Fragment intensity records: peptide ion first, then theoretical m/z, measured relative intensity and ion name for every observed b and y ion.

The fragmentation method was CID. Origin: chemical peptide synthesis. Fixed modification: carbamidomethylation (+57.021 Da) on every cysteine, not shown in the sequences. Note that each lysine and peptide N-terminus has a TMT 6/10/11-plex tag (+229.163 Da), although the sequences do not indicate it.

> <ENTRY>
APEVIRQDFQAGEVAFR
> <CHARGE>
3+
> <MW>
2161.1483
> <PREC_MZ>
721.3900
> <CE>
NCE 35
peak	mz	I(rel)	ion
1	301.207	210	b1
2	322.187	20	y2
3	393.224	30	y3
4	448.282	160	b6++
5	492.293	260	y4
6	512.311	30	b7++
7	512.764	20	y9++
8	527.303	240	b3
9	569.825	879	b8++
10	570.278	779	y10++
11	621.336	20	y5
12	626.371	190	b4
13	634.307	10	y11++
14	643.359	50	b9++
15	678.357	140	y6
16	707.388	170	b10++
17	712.357	50	y12++
18	739.455	130	b5
19	742.907	100	b11++
20	749.394	140	y7
21	768.900	20	y13++
22	771.417	90	b12++
23	818.434	170	y14++
24	835.939	679	b13++
25	877.453	100	y8
26	885.473	110	b14++
27	895.556	10	b6
28	920.991	430	b15++
29	931.481	999	y16++
30	994.526	230	b16++
31	1024.521	539	y9
32	1138.642	10	b8
33	1139.548	50	y10
34	1267.607	60	y11
35	1285.710	10	b9
//

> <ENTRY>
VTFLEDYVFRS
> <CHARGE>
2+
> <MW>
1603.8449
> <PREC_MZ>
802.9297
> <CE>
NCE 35
peak	mz	I(rel)	ion
1	262.151	10	y2
2	329.239	130	b1
3	409.219	20	y3
4	430.286	90	b2
5	508.288	20	y4
6	577.355	130	b3
7	671.351	939	y5
8	690.439	160	b4
9	750.408	250	b10++
10	786.378	150	y6
11	819.481	160	b5
12	915.421	90	y7
13	934.508	999	b6
14	1028.505	100	y8
15	1097.572	170	b7
16	1175.573	110	y9
17	1196.640	130	b8
18	1276.621	320	y10
19	1343.708	40	b9
//

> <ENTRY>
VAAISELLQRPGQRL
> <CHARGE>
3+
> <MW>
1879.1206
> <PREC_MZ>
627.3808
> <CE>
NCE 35
peak	mz	I(rel)	ion
1	285.672	32	y5++
2	329.239	129	b1
3	400.276	129	b2
4	473.283	32	y4
5	484.293	161	y8++
6	540.835	387	y9++
7	570.336	644	y5
8	584.397	999	b4
9	648.873	32	y11++
10	655.903	354	b10++
11	671.429	161	b5
12	705.415	97	y12++
13	732.940	64	b12++
14	740.933	193	y13++
15	776.452	677	y14++
16	796.970	193	b13++
17	800.472	774	b6
18	854.495	97	y7
19	913.556	322	b7
20	1026.640	97	b8
21	1154.698	32	b9
//

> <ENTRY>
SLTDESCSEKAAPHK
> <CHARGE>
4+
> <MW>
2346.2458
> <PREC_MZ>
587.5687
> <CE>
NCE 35
peak	mz	I(rel)	ion
1	257.171	180	y2++
2	305.697	370	y3++
3	317.202	10	b1
4	341.216	30	y4++
5	370.578	110	y6+++
6	376.276	370	y1
7	413.592	40	y7+++
8	430.286	80	b2
9	442.603	30	y8+++
10	495.946	30	y9+++
11	513.335	210	y2
12	524.957	110	y10+++
13	531.334	100	b3
14	567.971	220	y11+++
15	606.314	20	y12+++
16	610.387	999	y3
17	619.885	50	y7++
18	639.996	20	y13+++
19	646.361	280	b4
20	658.000	80	b14+++
21	663.401	100	y8++
22	677.691	20	y14+++
23	681.424	60	y4
24	743.416	80	y9++
25	752.462	40	y5
26	775.404	250	b5
27	786.932	40	y10++
28	798.403	130	b10++
29	833.922	360	b11++
30	851.453	10	y11++
31	862.436	140	b6
32	869.440	909	b12++
33	1022.466	40	b7
34	1238.762	20	y7
//

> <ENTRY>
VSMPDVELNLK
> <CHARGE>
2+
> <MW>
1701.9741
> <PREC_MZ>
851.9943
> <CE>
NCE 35
peak	mz	I(rel)	ion
1	329.239	200	b1
2	376.276	180	y1
3	416.271	340	b2
4	489.360	140	y2
5	530.316	20	y7++
6	547.311	420	b3
7	578.842	20	y8++
8	603.403	180	y3
9	644.364	20	b4
10	716.487	270	y4
11	759.391	639	b5
12	845.529	30	y5
13	858.459	50	b6
14	944.598	569	y6
15	987.502	230	b7
16	1059.625	40	y7
17	1100.586	100	b8
18	1156.677	999	y8
19	1214.629	120	b9
20	1287.718	100	y9
21	1327.713	120	b10
22	1374.750	390	y10
//

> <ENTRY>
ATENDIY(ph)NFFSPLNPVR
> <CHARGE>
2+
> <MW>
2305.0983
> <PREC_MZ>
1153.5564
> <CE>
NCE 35
peak	mz	I(rel)	ion
1	371.240	120	y3
2	402.255	80	b2
3	485.283	130	y4
4	531.298	180	b3
5	598.367	70	y5
6	645.341	130	b4
7	695.420	659	y6
8	717.334	30	y11++
9	760.367	999	b5
10	773.876	40	y12++
11	782.452	460	y7
12	831.390	90	y13++
13	873.452	230	b6
14	888.411	60	y14++
15	929.520	320	y8
16	952.933	50	y15++
17	1003.456	50	y16++
18	1076.589	320	y9
19	1116.481	330	b7
20	1190.632	240	y10
21	1230.524	150	b8
22	1377.593	250	b9
23	1433.661	200	y11
24	1524.661	360	b10
25	1546.745	639	y12
26	1611.693	60	b11
27	1661.772	130	y13
28	1708.746	20	b12
29	1775.815	170	y14
30	1821.830	100	b13
31	1904.858	30	y15
32	1935.873	130	b14
//

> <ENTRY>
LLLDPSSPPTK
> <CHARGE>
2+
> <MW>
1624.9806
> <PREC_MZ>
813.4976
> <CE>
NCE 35
peak	mz	I(rel)	ion
1	343.254	80	b1
2	376.276	20	y1
3	456.338	120	b2
4	569.422	100	b3
5	574.376	40	y3
6	671.429	330	y4
7	684.449	999	b4
8	758.461	50	y5
9	781.502	10	b5
10	845.493	20	y6
11	868.534	20	b6
12	942.546	869	y7
13	955.566	90	b7
14	1057.573	80	y8
15	1170.657	40	y9
16	1283.741	30	y10
//

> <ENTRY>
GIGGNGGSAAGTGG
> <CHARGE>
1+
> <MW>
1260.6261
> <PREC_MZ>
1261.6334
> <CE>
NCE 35
peak	mz	I(rel)	ion
1	400.276	80	b2
2	457.297	60	b3
3	514.319	80	b4
4	628.362	260	b5
5	685.383	150	b6
6	742.405	230	b7
7	805.344	20	y11
8	829.437	539	b8
9	862.365	40	y12
10	900.474	809	b9
11	971.511	999	b10
12	975.449	20	y13
13	1028.532	430	b11
14	1129.580	599	b12
15	1186.601	250	b13
//

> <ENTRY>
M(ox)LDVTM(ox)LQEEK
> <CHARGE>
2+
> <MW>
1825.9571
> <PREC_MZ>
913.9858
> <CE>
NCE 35
peak	mz	I(rel)	ion
1	376.276	500	y1
2	505.318	500	y2
3	605.317	999	b3
4	634.361	500	y3
5	704.385	250	b4
6	762.419	500	y4
7	875.504	500	y5
8	1123.587	500	y7
9	1222.655	999	y8
10	1451.696	250	b10
//